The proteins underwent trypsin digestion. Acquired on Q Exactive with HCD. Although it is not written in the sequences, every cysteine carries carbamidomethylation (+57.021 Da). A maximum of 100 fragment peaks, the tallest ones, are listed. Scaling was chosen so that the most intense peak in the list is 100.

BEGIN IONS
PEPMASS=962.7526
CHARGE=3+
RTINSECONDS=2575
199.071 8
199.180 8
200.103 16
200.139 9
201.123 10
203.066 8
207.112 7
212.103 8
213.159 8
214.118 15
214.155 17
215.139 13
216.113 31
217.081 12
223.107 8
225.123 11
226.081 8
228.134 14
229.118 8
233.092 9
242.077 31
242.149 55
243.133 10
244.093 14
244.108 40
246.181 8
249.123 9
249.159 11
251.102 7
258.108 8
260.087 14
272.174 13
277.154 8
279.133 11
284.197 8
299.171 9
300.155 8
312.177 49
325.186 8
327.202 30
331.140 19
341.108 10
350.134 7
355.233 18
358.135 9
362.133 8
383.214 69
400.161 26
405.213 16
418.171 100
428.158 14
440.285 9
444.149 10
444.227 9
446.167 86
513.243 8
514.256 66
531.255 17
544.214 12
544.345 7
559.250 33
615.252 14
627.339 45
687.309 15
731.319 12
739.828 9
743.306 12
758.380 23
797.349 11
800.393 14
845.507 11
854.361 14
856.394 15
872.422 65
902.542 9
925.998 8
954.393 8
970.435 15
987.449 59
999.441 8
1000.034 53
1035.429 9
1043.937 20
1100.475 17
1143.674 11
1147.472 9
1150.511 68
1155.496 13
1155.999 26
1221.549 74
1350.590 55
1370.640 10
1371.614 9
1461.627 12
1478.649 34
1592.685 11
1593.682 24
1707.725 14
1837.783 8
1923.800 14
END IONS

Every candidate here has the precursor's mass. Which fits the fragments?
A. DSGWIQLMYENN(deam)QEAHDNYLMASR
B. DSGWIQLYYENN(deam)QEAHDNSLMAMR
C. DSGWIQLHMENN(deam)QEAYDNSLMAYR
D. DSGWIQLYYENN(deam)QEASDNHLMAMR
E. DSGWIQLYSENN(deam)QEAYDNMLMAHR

Candidate E, DSGWIQLYSENN(deam)QEAYDNMLMAHR.

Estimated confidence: 90%
Next best: DSGWIQLYSEN(deam)NQEAYDNMLMAHR, 5%
Matched peaks, taking the likeliest candidate:
312.177	y2 +HR
383.214	y3 +A
514.256	y4 +M
627.339	y5 +L
758.380	y6 +M
872.422	y7 +N
987.449	y8 +D
1150.511	y9 +Y
1221.549	y10 +A
1350.590	y11 +E
1478.649	y12 +Q
739.828	y12^2
1593.682	y13 +N(deam)
797.349	y13^2
1707.725	y14 +N
854.361	y14^2
1923.800	y16 +SE
1043.937	y17^2 +Y
1100.475	y18^2 +L
203.066	b2 +DS
260.087	b3 +G
446.167	b4 +W
559.250	b5 +I
687.309	b6 +Q
800.393	b7 +L
1461.627	y12-NH3
731.319	y12-NH3^2
1155.496	y19-H2O^2
1155.999	y19-NH3^2
242.077	b3-H2O
428.158	b4-H2O
418.171	a4
531.255	a5
199.071	internal SE-H2O
214.155	internal IQ-CO
216.113	internal GW-CO
217.081	internal SE
223.107	internal YS-CO
226.081	internal EN-H2O
233.092	internal YS-H2O
242.149	internal IQ
244.093	internal EN
244.108	internal GW
249.159	internal LY-CO
251.102	internal YS
258.108	internal QE
277.154	internal LY
331.140	internal SGW
350.134	internal AYD
355.233	internal IQL
358.135	internal NN(deam)Q
405.213	internal QLY
444.227	internal SGWI